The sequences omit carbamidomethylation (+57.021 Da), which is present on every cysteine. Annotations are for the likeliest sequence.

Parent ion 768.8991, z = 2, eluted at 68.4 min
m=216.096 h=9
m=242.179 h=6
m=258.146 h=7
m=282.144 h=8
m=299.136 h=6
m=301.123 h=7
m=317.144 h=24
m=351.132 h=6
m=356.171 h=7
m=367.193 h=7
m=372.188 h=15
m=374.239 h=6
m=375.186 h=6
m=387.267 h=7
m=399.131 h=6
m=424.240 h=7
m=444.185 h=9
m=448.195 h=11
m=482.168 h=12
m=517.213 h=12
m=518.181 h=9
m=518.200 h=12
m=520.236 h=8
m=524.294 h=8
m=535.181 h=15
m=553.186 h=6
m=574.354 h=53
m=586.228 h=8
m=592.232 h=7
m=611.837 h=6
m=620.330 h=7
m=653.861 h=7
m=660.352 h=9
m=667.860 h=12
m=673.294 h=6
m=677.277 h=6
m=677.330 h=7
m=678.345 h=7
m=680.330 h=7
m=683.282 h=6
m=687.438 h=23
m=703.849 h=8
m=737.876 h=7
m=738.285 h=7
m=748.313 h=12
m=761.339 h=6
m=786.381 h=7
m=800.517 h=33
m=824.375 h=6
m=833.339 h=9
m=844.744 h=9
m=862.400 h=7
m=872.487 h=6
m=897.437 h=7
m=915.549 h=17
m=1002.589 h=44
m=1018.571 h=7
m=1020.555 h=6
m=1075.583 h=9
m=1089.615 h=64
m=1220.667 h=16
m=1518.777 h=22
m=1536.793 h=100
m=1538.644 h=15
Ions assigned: 374.239 = y3, 574.354 = y5, 687.438 = y6, 800.517 = y7, 915.549 = y8, 1002.589 = y9, 1089.615 = y10, 1220.667 = y11, 667.860 = y12++, 317.144 = b3, 299.136 = b3-H2O, 517.213 = b5-H2O, 833.339 = b8-NH3, 1536.793 = prec, 216.096 = internal-TN
Putative IDs: {"TTNMSSDIISLNIK": "secure, 99%"}
PTMs: none
Formula: C64H113N17O24S
Precursor mass error: -1.9 ppm
Intensity explained: 52%
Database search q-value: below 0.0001
Protein match: DUF3570 domain-containing protein (Fjoh_3759, A5FDE8)
Protein positions: 379-392
Species: Flavobacterium johnsoniae
Neutral mass: 1535.784 Da

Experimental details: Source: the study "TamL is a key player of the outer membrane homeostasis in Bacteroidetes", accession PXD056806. Sample from Flavobacterium johnsoniae. Sample details: medium: CYE medium. Protease: trypsin. Acquisition instrument: timsTOF Pro.